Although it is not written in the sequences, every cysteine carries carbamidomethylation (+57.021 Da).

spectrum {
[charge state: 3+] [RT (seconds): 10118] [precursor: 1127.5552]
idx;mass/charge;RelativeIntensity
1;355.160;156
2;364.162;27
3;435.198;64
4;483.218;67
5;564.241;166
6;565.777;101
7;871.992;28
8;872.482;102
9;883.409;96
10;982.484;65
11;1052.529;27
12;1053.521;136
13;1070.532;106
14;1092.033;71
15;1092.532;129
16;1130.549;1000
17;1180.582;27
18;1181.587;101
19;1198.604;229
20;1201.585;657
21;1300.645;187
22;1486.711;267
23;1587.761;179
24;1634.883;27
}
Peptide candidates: {"EITVGAQNSAVQPEQGALTGEVAPEQLVEAGCK": 0.90}
Modifications: only the fixed ones | Molecular formula: C142H234N40O53S | Error: -3.8 ppm | Matched intensity: 94% | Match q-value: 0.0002 | Taxon: Pseudomonas putida | Order not shown by the fragments: E1-V11, P13-L18, G20-E21, P24-V28, G31-K33
Labelled peaks:
int(QPE) 355.160
y3 364.162
y4 435.198
int(QPEQ) 483.218
y5 564.241
y10++ 565.777
b9-NH3 883.409
b11-H2O 1052.529
b11-NH3 1053.521
b11 1070.532
y21++ 1092.033
y21++ isotope 1092.532
y10 1130.549
b12-H2O 1180.582
b12-NH3 1181.587
b12 1198.604
y11 1201.585
y12 1300.645
y14 1486.711
y15 1587.761

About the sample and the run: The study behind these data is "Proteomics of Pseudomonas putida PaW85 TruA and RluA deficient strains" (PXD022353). Sample from Pseudomonas putida KT2440. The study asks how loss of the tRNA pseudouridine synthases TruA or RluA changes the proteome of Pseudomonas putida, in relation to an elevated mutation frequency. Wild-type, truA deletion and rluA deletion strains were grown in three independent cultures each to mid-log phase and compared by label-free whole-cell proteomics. Sample details: strain: PaW85 (KT2440 isogenic); material: whole cells; genotype: wild type; medium: M9 glucose + casamino acids; time: mid-log phase. The peptides result from digestion with trypsin. MS/MS acquired on LTQ Orbitrap XL.